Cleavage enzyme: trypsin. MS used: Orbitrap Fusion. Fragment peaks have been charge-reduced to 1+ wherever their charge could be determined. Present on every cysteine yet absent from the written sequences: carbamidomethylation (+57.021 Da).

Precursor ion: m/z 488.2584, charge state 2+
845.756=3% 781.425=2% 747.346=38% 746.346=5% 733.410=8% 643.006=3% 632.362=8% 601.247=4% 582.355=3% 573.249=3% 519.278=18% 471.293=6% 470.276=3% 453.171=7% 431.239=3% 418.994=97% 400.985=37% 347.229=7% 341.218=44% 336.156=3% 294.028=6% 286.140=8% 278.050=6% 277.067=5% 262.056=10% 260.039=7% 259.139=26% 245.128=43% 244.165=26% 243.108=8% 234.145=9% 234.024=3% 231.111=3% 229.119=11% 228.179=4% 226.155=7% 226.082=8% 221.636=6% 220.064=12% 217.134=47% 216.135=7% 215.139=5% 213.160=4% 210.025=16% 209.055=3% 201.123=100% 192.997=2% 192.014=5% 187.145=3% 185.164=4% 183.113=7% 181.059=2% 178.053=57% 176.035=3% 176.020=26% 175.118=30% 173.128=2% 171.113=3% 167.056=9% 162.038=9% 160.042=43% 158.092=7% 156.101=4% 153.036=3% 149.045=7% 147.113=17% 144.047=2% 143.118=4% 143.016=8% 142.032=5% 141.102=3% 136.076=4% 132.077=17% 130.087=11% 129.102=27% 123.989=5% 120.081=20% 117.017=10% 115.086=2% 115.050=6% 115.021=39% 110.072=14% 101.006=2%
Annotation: y(1)-18 = 129.102, y(1)-17 = 130.087, y(1) = 147.113, y(2)-18 = 216.135, b(2)-17 = 226.082, y(2) = 234.145, b(2) = 243.108, y(3) = 347.229, y(8)^2 = 431.239, y(5) = 519.278, y(6) = 632.362, y(7) = 733.410
Candidates, best first:
1) NQTIGDLSK (90%)
Mods: none | Monoisotopic mass: 974.5033 Da | Precursor mass error: -1.1 ppm | Explained intensity: 12% | Cleavages seen: 7 of 8 | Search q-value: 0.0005